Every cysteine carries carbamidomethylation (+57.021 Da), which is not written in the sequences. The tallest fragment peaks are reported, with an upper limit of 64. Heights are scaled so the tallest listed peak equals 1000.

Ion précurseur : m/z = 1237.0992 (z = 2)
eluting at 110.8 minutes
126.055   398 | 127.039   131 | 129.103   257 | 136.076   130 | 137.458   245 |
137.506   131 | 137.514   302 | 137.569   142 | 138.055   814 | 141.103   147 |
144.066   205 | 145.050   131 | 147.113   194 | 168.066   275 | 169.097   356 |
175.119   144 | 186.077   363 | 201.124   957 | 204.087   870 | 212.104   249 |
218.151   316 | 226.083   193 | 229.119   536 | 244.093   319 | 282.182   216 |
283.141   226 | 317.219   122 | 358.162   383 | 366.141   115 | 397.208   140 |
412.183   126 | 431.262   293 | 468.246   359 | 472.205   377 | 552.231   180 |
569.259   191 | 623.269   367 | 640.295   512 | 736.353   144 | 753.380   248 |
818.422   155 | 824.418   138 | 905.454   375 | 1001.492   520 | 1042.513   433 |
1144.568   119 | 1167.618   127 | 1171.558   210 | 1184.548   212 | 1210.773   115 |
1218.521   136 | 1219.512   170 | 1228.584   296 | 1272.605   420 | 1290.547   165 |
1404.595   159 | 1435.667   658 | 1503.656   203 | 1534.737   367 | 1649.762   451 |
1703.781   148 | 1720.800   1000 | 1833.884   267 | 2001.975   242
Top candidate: DIENPAIADVYTEHSCQVNVAK (high)
Share of listed intensity explained: 70% | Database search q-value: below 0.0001 | Protein match: Actin-interacting protein 1 (A0A8R2AI39) | Protein positions: 44-65 | Species: Bombyx mori | Measured neutral mass: 2472.184 Da | Residues whose order the peaks leave open: D1-I2, C16-V18
Peak annotations:
129.103 → y1-H2O
136.076 → imm(Y)
141.103 → internal PA-CO
147.113 → y1
169.097 → internal PA
201.124 → a2
212.104 → internal NP
218.151 → y2
226.083 → internal EN-H2O
229.119 → b2
244.093 → internal EN
282.182 → internal PAI
283.141 → internal NPA
317.219 → y3
358.162 → b3
412.183 → internal ENPA
431.262 → y4
468.246 → internal PAIAD
472.205 → b4
552.231 → b5-NH3
569.259 → b5
623.269 → b6-NH3
640.295 → b6
736.353 → b7-NH3
753.380 → b7
818.422 → y7
824.418 → b8
905.454 → y8
1001.492 → y18++
1042.513 → y9
1171.558 → y10
1184.548 → b11-NH3
1228.584 → p-NH3++
1272.605 → y11
1435.667 → y12
1534.737 → y13
1649.762 → y14
1703.781 → y15-NH3
1720.800 → y15
1833.884 → y16
2001.975 → y18

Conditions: The material is from Bombyx mori. The study characterises the N-glycome and N-glycoproteome of the silkworm Bombyx mori larvae and pupae, including virus-susceptible and virus-resistant strains, and finds glucuronylated and phosphorylcholine-modified glycans. The deposited run is a HILIC-enriched tryptic glycopeptide sample used to identify which proteins carry these glycans. Experimental condition: extract: HILIC glycopeptide enrichment, trypsin in-solution digest. Digestion of the proteins employed trypsin. The measurements used Q Exactive HF as the mass spectrometer and HCD for fragmentation.